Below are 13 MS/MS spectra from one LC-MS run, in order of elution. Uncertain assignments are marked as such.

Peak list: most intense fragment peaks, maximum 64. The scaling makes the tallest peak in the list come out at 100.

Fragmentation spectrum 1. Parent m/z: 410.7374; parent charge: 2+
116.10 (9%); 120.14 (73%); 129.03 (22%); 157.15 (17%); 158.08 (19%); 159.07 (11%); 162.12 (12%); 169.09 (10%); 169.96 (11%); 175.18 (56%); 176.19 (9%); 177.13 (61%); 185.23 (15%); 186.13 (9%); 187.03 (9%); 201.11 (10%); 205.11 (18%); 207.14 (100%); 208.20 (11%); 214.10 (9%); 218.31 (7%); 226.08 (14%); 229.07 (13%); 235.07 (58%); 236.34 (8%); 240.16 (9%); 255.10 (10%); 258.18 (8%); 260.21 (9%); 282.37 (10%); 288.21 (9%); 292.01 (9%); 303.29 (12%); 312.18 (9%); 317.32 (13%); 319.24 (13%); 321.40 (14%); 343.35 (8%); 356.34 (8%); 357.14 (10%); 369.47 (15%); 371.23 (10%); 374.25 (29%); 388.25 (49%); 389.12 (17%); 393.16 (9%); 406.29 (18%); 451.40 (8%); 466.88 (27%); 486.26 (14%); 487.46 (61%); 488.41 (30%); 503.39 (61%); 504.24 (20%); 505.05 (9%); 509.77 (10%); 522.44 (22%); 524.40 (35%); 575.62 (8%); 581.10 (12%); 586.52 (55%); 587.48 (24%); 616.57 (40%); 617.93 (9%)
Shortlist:
#1 SFVLAQR	0.80
Explained peaks: a2 (207.14); imm. F (120.14); y4 (487.46); b2 (235.07); y1 (175.18); y5 (586.52); y3 (374.25); y5 isotope (587.48); y1-H2O (157.15); y2 (303.29)

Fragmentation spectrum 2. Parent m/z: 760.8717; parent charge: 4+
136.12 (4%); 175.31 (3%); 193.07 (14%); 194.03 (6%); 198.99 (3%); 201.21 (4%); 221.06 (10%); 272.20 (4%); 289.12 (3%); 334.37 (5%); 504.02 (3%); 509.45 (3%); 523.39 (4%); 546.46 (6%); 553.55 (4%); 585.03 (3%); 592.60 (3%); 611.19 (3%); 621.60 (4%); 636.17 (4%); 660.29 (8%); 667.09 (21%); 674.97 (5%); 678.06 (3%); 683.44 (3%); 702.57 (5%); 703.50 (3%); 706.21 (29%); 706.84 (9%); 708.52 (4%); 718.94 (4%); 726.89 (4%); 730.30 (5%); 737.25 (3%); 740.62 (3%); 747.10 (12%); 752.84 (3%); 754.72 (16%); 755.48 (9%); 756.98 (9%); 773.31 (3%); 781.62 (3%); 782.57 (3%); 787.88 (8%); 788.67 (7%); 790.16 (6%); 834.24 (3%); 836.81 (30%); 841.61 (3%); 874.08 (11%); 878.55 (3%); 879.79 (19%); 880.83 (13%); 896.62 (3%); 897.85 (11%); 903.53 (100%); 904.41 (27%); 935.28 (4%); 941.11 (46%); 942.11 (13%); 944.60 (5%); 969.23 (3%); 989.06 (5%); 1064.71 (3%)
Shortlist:
#1 GYLAEFVRQPEATTEKESSSERPEGSR	0.95
Formula: C128H202N38O48
Theoretical neutral mass: 3039.4534 Da
Bonds covered: 8 of 26
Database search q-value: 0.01
Explained peaks: y24(3+) (903.53); y22(3+) (836.81); y23(3+) (879.79); y20(3+) (754.72); a2 (193.07); b2 (221.06); y14(2+) (790.16); y18(2+) (989.06); b3 (334.37); imm. Y (136.12); y1 (175.31); y6-H2O (683.44); b9 (1064.71)

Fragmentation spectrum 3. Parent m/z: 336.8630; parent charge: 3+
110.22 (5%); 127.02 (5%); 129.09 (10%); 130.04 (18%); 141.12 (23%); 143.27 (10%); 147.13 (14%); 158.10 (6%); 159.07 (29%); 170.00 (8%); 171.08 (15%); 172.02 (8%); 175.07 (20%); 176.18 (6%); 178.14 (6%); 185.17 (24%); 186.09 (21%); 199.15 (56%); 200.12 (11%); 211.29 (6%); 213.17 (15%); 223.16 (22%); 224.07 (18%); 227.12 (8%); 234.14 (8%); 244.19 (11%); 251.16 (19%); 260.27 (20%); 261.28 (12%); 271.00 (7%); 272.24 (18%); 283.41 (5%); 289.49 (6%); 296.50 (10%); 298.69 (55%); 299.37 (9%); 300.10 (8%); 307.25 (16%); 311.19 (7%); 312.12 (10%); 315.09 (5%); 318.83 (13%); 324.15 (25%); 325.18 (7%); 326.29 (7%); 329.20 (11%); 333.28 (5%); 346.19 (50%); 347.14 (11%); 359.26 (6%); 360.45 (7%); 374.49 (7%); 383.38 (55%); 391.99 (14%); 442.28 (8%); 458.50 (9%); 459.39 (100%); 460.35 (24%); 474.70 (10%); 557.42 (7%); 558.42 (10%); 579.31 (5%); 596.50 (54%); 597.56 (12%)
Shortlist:
#1 LIWHIGNR	0.95
Formula: C47H73N15O10
Theoretical neutral mass: 1007.5665 Da
Bonds covered: 5 of 7
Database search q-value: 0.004
Explained peaks: y4 (459.39); a2 (199.15); y5(2+) (298.69); y5 (596.50); y3 (346.19); imm. W (159.07); y4 isotope (460.35); y1 (175.07); y6(2+) (391.99); y5 isotope (597.56); y3-NH3 (329.20); b2 (227.12); y1-NH3 (158.10); imm. H (110.22)

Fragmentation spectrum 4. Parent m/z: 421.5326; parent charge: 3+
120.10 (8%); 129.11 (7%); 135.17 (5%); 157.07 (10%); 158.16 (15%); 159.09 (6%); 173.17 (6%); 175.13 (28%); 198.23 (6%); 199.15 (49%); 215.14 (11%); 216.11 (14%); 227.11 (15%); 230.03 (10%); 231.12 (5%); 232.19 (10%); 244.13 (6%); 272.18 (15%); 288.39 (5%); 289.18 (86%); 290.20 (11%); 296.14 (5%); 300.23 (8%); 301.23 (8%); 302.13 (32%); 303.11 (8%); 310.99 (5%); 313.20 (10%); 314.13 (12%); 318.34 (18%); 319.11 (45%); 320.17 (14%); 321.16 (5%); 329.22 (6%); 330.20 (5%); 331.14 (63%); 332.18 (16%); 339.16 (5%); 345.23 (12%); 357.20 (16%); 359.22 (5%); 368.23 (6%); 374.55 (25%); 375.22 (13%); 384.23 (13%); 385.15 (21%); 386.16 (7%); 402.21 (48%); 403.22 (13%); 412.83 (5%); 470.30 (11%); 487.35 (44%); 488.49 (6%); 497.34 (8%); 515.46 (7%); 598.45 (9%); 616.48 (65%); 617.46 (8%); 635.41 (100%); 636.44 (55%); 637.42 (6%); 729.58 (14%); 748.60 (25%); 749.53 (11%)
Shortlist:
#1 (+42.01)-MGAEPDAFLGGR	0.95
Formula: C54H83N15O18S
Theoretical neutral mass: 1261.5761 Da
Bonds covered: 7 of 11
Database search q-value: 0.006
Explained peaks: y3 (289.18); y4 (402.21); b3 (302.13); y1 (175.13); y4-NH3 (385.15); y3-NH3 (272.18); y1-NH3 (158.16); y4-H2O (384.23); y4 isotope (403.22); y2-NH3 (215.14); b6-H2O(2+) (313.20); y2 (232.19); y1-H2O (157.07); imm. F (120.10); y4-NH3 isotope (386.16); y7(2+) (368.23); y6(2+) (310.99)

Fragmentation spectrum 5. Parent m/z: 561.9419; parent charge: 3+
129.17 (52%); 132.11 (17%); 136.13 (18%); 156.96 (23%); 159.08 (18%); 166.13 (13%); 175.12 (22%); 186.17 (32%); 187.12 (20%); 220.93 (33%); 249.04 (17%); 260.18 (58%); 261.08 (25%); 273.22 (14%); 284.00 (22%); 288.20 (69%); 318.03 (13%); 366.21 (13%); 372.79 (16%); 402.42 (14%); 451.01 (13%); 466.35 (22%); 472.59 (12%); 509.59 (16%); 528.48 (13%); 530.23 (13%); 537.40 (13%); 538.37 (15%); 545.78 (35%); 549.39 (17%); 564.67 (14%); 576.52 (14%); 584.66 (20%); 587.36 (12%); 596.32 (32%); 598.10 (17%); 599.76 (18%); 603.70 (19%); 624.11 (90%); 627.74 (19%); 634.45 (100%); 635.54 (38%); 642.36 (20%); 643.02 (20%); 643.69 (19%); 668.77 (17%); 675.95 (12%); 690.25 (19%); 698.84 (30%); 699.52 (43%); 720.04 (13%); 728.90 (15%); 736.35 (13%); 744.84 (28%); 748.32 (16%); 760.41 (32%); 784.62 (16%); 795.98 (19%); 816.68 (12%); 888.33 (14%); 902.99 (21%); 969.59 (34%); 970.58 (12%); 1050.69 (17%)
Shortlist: no confident match

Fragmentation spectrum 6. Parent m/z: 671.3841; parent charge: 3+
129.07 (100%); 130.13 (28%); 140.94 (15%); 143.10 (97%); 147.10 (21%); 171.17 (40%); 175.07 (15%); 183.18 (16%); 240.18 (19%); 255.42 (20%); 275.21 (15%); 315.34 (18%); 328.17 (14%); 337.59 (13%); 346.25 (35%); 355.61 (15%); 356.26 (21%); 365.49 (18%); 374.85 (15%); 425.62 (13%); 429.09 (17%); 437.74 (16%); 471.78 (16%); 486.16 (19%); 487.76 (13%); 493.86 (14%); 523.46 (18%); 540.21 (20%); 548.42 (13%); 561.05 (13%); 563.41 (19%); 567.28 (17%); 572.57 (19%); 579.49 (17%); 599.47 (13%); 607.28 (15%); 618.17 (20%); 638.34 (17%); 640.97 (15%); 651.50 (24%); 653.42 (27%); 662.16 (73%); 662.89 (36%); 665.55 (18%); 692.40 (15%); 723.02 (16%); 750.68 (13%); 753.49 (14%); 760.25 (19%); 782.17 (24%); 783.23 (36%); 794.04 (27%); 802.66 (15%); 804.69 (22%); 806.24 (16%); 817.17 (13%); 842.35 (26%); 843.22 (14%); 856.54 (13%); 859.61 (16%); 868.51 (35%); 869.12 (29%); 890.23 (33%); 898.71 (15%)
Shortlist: no peptide assigned

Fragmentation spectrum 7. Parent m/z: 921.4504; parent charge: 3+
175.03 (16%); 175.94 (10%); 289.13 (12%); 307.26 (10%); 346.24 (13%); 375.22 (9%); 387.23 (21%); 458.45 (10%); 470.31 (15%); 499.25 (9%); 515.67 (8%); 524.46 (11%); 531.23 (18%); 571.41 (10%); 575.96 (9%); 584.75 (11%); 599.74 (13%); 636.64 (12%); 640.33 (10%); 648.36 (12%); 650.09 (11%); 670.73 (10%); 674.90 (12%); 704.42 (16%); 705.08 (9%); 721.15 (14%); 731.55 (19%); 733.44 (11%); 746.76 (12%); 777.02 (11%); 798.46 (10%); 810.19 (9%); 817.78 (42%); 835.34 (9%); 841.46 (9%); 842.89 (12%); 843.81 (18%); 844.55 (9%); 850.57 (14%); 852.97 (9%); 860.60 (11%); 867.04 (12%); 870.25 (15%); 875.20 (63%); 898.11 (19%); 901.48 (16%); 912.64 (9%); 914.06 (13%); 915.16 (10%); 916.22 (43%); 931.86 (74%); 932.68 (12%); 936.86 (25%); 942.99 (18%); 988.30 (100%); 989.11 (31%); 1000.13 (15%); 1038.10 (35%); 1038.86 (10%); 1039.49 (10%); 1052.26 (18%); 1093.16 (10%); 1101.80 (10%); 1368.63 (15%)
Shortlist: unidentified

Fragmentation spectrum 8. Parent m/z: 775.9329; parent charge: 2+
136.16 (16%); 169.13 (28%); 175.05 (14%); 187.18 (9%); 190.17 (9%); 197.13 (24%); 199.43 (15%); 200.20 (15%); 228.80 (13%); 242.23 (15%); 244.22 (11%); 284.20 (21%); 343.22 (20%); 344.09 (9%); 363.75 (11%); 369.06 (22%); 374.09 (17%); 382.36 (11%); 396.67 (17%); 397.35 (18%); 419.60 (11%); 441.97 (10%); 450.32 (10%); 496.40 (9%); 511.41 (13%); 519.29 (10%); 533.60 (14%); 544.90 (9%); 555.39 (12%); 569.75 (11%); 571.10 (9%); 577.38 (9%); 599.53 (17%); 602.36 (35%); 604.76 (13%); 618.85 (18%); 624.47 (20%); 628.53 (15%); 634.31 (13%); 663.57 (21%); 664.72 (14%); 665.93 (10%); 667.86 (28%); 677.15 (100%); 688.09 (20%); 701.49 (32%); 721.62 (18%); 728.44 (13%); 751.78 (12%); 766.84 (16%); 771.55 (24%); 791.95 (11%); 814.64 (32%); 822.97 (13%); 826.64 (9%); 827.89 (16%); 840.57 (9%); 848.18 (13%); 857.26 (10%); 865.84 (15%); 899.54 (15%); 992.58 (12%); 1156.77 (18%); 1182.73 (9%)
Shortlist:
#1 VVPVGDGLIVSPADGR	0.70
Explained peaks: y14(2+) (677.15); y6 (602.36); y8 (814.64); y7 (701.49); b7 (624.47); y12 (1156.77); b2 (199.43); y13(2+) (628.53); y1 (175.05)

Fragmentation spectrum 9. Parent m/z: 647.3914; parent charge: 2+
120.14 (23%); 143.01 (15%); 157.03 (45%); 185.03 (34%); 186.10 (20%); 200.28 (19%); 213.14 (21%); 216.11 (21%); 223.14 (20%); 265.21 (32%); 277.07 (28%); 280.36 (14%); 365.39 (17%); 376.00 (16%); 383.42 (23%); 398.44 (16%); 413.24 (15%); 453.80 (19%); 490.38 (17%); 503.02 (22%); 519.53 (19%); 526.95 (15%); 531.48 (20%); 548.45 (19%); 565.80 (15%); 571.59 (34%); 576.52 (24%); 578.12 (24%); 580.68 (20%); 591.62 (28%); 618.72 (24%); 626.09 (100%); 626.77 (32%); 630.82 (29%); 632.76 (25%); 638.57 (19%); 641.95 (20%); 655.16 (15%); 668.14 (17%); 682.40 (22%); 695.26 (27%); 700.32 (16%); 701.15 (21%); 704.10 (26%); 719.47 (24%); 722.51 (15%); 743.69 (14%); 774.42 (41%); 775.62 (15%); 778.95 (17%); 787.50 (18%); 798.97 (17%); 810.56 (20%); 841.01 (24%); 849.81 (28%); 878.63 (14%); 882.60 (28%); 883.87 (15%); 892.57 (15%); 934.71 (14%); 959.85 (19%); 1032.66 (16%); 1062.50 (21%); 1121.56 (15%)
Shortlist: no reliable match

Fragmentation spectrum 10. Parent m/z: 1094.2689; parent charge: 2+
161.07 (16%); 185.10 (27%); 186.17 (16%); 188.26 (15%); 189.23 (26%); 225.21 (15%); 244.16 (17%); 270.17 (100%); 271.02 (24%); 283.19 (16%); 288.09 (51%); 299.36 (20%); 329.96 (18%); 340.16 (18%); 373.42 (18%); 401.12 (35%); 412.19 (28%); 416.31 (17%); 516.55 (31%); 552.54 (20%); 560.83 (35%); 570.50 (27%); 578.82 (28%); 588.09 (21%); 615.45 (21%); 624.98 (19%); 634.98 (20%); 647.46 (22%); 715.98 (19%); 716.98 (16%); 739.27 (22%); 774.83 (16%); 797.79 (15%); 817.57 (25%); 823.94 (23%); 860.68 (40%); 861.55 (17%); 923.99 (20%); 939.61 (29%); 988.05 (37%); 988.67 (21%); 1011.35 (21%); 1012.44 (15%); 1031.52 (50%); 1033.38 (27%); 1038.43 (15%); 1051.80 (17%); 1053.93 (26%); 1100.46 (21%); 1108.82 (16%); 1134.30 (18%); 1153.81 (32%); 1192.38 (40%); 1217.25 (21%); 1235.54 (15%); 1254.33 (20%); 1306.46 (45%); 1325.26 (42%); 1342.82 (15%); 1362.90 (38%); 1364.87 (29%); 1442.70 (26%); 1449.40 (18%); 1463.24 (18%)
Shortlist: unassigned

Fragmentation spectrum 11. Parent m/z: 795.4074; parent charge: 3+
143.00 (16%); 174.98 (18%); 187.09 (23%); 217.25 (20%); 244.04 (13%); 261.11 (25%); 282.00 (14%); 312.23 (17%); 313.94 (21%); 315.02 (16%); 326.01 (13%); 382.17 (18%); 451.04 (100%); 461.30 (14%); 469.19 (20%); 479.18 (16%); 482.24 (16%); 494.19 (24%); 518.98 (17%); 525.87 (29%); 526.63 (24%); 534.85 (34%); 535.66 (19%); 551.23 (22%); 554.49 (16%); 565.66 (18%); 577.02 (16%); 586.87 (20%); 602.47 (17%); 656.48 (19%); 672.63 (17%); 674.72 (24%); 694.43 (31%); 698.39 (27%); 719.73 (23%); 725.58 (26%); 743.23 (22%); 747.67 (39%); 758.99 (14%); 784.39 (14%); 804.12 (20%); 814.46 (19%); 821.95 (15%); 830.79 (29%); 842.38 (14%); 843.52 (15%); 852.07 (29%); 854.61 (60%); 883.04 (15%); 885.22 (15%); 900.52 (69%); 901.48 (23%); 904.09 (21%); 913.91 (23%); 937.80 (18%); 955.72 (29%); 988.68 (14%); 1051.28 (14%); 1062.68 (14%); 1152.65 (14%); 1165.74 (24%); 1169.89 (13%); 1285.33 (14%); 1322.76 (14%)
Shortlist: no reliable match

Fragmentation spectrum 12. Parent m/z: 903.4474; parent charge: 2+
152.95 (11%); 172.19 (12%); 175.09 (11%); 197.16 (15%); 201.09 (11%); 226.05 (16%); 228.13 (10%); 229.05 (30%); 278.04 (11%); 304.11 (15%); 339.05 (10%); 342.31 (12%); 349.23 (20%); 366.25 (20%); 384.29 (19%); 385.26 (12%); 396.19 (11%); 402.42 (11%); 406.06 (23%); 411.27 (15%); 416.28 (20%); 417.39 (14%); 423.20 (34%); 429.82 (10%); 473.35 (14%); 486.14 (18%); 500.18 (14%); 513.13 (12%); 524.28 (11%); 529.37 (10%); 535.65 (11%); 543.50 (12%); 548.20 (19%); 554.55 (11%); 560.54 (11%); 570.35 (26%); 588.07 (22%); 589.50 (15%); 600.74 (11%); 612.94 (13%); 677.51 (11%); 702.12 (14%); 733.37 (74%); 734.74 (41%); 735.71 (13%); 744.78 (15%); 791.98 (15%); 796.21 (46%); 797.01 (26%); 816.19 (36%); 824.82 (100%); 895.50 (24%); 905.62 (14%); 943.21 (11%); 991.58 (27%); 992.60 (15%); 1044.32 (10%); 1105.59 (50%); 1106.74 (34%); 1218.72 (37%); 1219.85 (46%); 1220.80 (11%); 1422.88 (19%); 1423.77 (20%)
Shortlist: no reliable match

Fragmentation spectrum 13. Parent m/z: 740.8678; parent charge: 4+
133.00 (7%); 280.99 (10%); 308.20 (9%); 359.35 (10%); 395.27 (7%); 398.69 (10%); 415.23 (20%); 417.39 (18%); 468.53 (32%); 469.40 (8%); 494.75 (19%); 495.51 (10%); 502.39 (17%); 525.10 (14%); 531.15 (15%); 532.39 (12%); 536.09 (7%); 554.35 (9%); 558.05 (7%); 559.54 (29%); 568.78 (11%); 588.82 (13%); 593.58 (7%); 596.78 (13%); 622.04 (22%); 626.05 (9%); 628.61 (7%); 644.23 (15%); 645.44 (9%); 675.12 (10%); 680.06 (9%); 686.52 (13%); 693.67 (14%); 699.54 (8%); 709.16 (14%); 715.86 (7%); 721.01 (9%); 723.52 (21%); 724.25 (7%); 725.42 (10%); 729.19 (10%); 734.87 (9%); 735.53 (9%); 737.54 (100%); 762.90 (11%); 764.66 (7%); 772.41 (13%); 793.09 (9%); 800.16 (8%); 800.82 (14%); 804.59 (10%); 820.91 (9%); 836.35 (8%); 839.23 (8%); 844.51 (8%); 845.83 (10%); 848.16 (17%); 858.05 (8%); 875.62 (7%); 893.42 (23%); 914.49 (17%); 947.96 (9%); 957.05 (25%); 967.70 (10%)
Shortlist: no reliable match

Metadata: The biological material was derived from Methylorubrum extorquens PA1. Sample conditions: strain: PA1; material: bacterial cells. The protease used was trypsin. Recorded with HCD fragmentation (instrument: Orbitrap Fusion). Low-resolution MS/MS; allow 0.5 m/z on fragment masses.